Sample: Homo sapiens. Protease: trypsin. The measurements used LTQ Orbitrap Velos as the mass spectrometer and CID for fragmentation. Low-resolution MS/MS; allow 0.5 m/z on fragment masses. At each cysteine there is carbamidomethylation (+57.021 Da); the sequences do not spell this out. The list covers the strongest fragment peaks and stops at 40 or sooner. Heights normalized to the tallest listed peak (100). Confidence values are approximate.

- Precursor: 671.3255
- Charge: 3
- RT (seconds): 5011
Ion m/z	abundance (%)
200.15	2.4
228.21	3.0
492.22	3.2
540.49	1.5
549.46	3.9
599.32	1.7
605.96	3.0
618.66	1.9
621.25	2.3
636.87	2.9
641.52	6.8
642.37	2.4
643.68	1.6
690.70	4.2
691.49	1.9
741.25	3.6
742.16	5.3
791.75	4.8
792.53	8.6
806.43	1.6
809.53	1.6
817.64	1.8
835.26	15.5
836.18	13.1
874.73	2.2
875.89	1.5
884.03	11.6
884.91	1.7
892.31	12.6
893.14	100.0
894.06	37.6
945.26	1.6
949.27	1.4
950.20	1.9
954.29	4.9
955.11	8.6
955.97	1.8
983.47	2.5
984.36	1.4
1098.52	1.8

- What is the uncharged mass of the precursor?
  (m/z − 1.00728) × 3 = 2010.955 Da.

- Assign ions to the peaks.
  549.46 = y8(2+), 605.96 = y9(2+), 641.52 = y10(2+), 690.70 = y11(2+), 741.25 = y12(2+), 791.75 = y13(2+), 835.26 = y14(2+), 893.14 = y15(2+), 228.21 = b2, 884.03 = y15-H2O(2+), 200.15 = a2

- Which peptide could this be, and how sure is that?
  NLDSTTVAIHDEEIYCK(+4), secure, 99%

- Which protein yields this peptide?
  Cysteine and glycine-rich protein 2 (CSRP2, Q16527), residues 43 to 59.

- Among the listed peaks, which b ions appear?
  b2.

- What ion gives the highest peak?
  Peak m/z 893.14 -> y15(2+): the last 15 residues (DSTTVAIHDEEIYCK), charge 2+.